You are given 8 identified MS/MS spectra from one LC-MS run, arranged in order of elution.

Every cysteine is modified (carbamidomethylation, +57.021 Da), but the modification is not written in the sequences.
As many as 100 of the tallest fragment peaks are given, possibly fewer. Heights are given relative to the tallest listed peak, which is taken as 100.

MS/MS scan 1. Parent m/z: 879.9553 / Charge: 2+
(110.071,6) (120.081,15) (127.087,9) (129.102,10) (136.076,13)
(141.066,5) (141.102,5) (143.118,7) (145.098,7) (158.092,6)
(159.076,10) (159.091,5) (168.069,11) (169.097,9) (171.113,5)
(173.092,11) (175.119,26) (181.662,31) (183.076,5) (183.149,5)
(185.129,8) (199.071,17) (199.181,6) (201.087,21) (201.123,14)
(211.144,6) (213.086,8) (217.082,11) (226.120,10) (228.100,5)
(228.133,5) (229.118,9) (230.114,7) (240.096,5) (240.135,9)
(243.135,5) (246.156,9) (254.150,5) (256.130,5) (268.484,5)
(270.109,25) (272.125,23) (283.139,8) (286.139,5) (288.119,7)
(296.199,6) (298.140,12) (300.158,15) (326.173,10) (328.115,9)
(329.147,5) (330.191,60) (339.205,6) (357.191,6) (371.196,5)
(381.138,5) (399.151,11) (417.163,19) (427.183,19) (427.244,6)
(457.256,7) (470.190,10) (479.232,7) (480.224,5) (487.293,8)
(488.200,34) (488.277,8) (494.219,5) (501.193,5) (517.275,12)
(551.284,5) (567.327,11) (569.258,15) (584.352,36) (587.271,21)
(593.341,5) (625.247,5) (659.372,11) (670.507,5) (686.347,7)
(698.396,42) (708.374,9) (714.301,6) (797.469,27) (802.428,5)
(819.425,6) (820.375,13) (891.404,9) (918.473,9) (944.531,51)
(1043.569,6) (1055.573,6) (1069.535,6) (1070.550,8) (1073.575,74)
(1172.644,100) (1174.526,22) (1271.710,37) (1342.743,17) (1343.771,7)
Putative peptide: DTAEAVVEFVNPIQAR
Assignment confidence: 0.99
Error: +0.7 ppm
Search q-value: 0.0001
Fragment matches: 175.119 [y1]; 246.156 [y2]; 584.352 [y5]; 698.396 [y6]; 797.469 [y7]; 944.531 [y8]; 1073.575 [y9]; 1172.644 [y10]; 1271.710 [y11]; 1342.743 [y12]; 217.082 [b2]; 288.119 [b3]; 417.163 [b4]; 488.200 [b5]; 587.271 [b6]; 158.092 [y1-NH3]; 357.191 [y3-NH3]; 567.327 [y5-NH3]; 1055.573 [y9-H2O]; 199.071 [b2-H2O]; 270.109 [b3-H2O]; 399.151 [b4-H2O]; 470.190 [b5-H2O]; 569.258 [b6-H2O]; 143.118 [internal AV-CO]; 145.098 [internal TA-CO]; 171.113 [internal AV]; 173.092 [internal TA]; 183.076 [internal AE-H2O]; 183.149 [internal PI-CO]; 201.087 [internal AE]; 201.123 [internal VE-CO]; 211.144 [internal PI]; 229.118 [internal VE]; 272.125 [internal AEA]; 300.158 [internal EAV]; 339.205 [internal PIQ]; 371.196 [internal AEAV]; 120.081 [F immonium]

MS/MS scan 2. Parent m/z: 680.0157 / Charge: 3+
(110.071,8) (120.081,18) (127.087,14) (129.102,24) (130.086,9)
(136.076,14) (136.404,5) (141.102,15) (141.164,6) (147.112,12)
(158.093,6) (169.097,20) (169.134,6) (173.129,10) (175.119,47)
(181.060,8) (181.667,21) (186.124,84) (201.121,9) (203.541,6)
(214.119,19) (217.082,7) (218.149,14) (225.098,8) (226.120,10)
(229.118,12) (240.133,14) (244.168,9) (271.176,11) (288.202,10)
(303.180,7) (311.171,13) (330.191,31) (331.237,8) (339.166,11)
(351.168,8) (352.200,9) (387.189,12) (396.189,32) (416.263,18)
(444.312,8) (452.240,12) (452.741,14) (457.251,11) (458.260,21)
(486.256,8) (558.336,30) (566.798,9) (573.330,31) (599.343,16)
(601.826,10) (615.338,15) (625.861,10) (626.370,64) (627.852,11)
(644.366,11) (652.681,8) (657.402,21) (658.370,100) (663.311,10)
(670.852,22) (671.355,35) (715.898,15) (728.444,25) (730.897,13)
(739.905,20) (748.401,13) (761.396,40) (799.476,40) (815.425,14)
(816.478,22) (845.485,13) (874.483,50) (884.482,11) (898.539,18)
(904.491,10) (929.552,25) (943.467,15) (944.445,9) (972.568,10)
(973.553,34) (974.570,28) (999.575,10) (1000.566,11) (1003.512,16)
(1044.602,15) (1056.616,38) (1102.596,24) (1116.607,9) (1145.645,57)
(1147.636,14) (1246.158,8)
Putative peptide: QNLGM(ox)PGMHGTVAAVAALQR
Assignment confidence: 0.85
Runners-up: QNLGMPGM(ox)HGTVAAVAALQR [0.10]
The site of the modification is ambiguous.
Error: +0.2 ppm
Fragment matches for the first candidate: 175.119 [y1]; 303.180 [y2]; 416.263 [y3]; 558.336 [y5]; 657.402 [y6]; 728.444 [y7]; 799.476 [y8]; 898.539 [y9]; 999.575 [y10]; 1056.616 [y11]; 739.905 [y15++]; 158.093 [y1-NH3]; 730.897 [y15-H2O++]; 225.098 [b2-H2O]; 339.166 [b3-NH3]; 396.189 [b4-NH3]; 110.071 [H immonium]

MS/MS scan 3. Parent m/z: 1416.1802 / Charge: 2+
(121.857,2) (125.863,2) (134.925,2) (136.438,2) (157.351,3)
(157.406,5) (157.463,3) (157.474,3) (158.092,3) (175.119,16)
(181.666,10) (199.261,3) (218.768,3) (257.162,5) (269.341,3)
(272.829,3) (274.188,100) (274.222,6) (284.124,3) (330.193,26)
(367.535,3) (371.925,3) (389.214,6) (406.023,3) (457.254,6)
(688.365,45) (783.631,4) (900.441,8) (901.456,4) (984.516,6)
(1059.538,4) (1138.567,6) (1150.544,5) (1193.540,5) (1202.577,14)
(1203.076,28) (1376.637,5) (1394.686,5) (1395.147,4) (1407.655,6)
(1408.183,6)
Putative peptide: AIQDETGIRPTWSPESYPDAVEDVR
Assignment confidence: 0.90
Error: +1.7 ppm
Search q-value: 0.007
Fragment matches: 175.119 [y1]; 274.188 [y2]; 389.214 [y3]; 688.365 [y6]; 900.441 [y8]; 1150.544 [y10]; 1376.637 [y12]; 1202.577 [y21++]; 984.516 [b9]; 158.092 [y1-NH3]; 257.162 [y2-NH3]; 1407.655 [precursor-NH3++]; 284.124 [internal PDA]; 1203.076 [y21++ isotope]

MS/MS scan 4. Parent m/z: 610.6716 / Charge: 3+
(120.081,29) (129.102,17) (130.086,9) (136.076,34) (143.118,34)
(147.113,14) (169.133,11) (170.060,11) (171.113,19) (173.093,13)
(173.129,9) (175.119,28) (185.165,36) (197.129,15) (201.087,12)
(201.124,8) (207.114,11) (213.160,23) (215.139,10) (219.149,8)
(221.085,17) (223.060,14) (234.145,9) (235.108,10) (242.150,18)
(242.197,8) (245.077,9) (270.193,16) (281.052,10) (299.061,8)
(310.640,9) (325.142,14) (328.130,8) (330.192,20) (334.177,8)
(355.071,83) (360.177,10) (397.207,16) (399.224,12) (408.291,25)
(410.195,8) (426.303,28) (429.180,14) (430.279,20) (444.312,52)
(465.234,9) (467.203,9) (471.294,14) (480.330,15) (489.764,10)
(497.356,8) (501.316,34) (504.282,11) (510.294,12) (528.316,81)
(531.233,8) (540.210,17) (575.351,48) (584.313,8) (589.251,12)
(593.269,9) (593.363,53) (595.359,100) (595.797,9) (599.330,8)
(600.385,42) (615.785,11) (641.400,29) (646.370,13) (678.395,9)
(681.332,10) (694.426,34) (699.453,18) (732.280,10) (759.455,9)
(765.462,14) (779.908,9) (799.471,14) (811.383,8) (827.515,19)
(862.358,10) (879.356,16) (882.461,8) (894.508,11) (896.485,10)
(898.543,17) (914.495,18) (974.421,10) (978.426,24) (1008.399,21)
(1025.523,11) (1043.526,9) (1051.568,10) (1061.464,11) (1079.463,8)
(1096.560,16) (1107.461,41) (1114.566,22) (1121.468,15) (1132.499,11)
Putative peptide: GLAYVLVAEDGTLGGPVAK
Assignment confidence: 0.99
Error: -0.3 ppm
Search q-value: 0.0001
Fragment matches: 147.113 [y1]; 471.294 [y5]; 528.316 [y6]; 641.400 [y7]; 799.471 [y9]; 914.495 [y10]; 1114.566 [y12]; 171.113 [b2]; 242.150 [b3]; 504.282 [b5]; 129.102 [y1-H2O]; 130.086 [y1-NH3]; 201.124 [y2-NH3]; 896.485 [y10-H2O]; 1025.523 [y11-H2O]; 1096.560 [y12-H2O]; 143.118 [a2]; 334.177 [internal AYV]; 136.076 [Y immonium]
Looks chimeric with: SAGELDAM(ox)AAAGAVVAAALR (3+, m/z 610.98): 175.119 [y1]; 430.279 [y4]; 501.316 [y5]; 600.385 [y6]; 699.453 [y7]; 827.515 [y9]; 862.358 [b9]; 898.543 [y10]; 1061.464 [b12]; 1132.499 [b13]

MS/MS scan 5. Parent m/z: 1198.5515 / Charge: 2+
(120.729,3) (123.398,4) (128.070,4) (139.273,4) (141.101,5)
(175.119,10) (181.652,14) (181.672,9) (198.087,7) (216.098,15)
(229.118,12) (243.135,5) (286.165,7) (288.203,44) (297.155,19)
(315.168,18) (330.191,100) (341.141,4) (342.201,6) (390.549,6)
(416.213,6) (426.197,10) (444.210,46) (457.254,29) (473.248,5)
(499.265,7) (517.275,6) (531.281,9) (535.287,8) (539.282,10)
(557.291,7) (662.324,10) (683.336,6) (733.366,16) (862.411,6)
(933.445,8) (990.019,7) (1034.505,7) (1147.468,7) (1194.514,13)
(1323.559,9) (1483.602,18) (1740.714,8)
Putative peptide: NTVEIVSGICECTAEAMQDLR
Assignment confidence: 0.99
Error: +2.8 ppm
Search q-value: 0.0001
Fragment matches: 175.119 [y1]; 288.203 [y2]; 531.281 [y4]; 662.324 [y5]; 733.366 [y6]; 862.411 [y7]; 933.445 [y8]; 1034.505 [y9]; 1194.514 [y10]; 1323.559 [y11]; 1483.602 [y12]; 1740.714 [y15]; 216.098 [b2]; 315.168 [b3]; 444.210 [b4]; 557.291 [b5]; 198.087 [b2-H2O]; 297.155 [b3-H2O]; 426.197 [b4-H2O]; 539.282 [b5-H2O]; 416.213 [a4]; 229.118 [internal VE]; 243.135 [internal EI]; 342.201 [internal VEI]

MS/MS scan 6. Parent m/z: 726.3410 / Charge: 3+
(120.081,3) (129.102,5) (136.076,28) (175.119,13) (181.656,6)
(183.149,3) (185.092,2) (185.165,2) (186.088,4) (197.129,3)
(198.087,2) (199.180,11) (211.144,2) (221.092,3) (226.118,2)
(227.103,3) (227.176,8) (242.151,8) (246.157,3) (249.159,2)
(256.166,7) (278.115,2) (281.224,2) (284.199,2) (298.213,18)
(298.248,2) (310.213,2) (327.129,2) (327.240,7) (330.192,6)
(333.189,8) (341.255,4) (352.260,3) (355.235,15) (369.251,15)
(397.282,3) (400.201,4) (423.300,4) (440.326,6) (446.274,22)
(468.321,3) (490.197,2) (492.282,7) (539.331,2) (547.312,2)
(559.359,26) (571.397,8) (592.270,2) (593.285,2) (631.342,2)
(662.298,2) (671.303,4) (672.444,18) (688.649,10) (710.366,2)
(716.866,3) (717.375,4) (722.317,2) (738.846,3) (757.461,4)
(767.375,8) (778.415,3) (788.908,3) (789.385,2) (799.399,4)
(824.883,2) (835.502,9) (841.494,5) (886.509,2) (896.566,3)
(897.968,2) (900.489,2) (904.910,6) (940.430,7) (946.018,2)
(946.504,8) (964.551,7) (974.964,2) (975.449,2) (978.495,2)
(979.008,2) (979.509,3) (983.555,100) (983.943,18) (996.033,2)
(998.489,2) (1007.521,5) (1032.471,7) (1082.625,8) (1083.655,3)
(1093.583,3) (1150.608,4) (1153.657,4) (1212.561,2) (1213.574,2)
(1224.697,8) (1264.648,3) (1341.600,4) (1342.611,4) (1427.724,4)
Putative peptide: LPSACDNRPLTWEEFADR
Assignment confidence: 0.90
Error: +0.2 ppm
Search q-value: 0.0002
Fragment matches: 175.119 [y1]; 710.366 [y11++]; 767.375 [y12++]; 824.883 [y13++]; 904.910 [y14++]; 940.430 [y15++]; 983.943 [y16++]; 1032.471 [y17++]; 688.649 [y17+++]; 211.144 [b2]; 183.149 [a2]; 120.081 [F immonium]
Looks chimeric with: YGGTEIKYNGEEYLILSAR (3+, m/z 726.03): 221.092 [b2]; 246.157 [y2]; 278.115 [b3]; 333.189 [y3]; 446.274 [y4]; 559.359 [y5]; 672.444 [y6]; 835.502 [y7]; 964.551 [y8]; 1150.608 [y10]; 1212.561 [b11]; 1341.600 [b12]; 1427.724 [y12]

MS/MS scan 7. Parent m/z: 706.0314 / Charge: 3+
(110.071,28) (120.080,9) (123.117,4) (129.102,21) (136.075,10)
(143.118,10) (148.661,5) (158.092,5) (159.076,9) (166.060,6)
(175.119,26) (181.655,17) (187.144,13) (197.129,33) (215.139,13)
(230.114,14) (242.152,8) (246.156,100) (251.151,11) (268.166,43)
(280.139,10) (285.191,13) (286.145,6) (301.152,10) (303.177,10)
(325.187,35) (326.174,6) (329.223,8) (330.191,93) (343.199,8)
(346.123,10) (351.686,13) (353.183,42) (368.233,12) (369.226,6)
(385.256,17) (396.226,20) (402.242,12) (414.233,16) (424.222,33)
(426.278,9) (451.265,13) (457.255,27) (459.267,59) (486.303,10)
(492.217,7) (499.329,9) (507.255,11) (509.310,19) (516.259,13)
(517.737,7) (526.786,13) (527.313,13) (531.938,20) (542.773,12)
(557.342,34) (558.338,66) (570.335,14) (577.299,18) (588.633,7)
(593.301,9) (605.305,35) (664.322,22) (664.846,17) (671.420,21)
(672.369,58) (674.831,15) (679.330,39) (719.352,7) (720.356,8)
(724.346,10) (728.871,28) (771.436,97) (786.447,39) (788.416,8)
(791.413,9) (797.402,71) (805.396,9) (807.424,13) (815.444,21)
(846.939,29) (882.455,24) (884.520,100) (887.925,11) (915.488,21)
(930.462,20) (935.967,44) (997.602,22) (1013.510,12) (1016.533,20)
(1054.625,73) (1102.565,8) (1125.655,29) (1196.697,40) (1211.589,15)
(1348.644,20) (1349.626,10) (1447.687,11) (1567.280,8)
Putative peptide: (pyro)-QGAIAVHQFEIMPRPPDAR
Assignment confidence: 0.90
Error: +1.9 ppm
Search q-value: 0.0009
Fragment matches: 175.119 [y1]; 246.156 [y2]; 526.786 [y9++]; 664.846 [y11++]; 728.871 [y12++]; 797.402 [y13++]; 846.939 [y14++]; 882.455 [y15++]; 353.183 [b4]; 424.222 [b5]; 788.416 [b8]; 935.967 [b17++]; 158.092 [y1-NH3]; 791.413 [y7-NH3]; 720.356 [y12-NH3++]; 325.187 [a4]; 396.226 [a5]; 242.152 [internal GAI]; 110.071 [H immonium]; 120.080 [F immonium]
Looks chimeric with: LTAAGLLVDATPLR (2+, m/z 705.92): 215.139 [b2]; 385.256 [y3]; 414.233 [b5]; 486.303 [y4]; 557.342 [y5]; 672.369 [y6]; 771.436 [y7]; 884.520 [y8]; 997.602 [y9]; 1054.625 [y10]; 1196.697 [y12]

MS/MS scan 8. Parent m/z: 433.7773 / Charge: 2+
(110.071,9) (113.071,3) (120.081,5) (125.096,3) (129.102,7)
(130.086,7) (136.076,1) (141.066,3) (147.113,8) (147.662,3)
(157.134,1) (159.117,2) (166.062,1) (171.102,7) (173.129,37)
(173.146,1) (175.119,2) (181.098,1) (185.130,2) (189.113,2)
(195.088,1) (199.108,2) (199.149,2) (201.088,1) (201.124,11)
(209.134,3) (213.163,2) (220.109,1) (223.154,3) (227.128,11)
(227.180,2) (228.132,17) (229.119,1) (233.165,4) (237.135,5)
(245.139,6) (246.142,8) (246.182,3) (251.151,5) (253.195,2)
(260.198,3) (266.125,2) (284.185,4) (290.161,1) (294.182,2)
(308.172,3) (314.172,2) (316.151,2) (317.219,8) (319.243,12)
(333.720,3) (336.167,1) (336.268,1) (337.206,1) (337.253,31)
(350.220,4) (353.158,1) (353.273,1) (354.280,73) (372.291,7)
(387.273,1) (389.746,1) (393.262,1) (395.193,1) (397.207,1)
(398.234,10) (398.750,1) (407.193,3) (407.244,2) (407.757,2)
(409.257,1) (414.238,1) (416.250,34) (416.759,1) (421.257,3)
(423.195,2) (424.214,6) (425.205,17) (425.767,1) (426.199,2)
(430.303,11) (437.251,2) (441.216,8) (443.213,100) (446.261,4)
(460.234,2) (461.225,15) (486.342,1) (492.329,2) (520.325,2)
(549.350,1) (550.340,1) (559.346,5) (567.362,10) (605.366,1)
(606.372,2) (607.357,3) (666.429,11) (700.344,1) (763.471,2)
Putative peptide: SLVHLGLK
Assignment confidence: 0.99
Error: +1.7 ppm
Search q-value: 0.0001
Fragment matches: 147.113 [y1]; 260.198 [y2]; 317.219 [y3]; 430.303 [y4]; 567.362 [y5]; 284.185 [y5++]; 666.429 [y6]; 333.720 [y6++]; 201.124 [b2]; 437.251 [b4]; 550.340 [b5]; 607.357 [b6]; 129.102 [y1-H2O]; 130.086 [y1-NH3]; 173.129 [a2]; 409.257 [a4]; 110.071 [H immonium]

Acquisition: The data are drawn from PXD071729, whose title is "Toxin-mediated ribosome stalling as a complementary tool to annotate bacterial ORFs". Derived from Mycobacterium tuberculosis H37Rv. The protease here was trypsin. Spectra were acquired on Orbitrap Eclipse.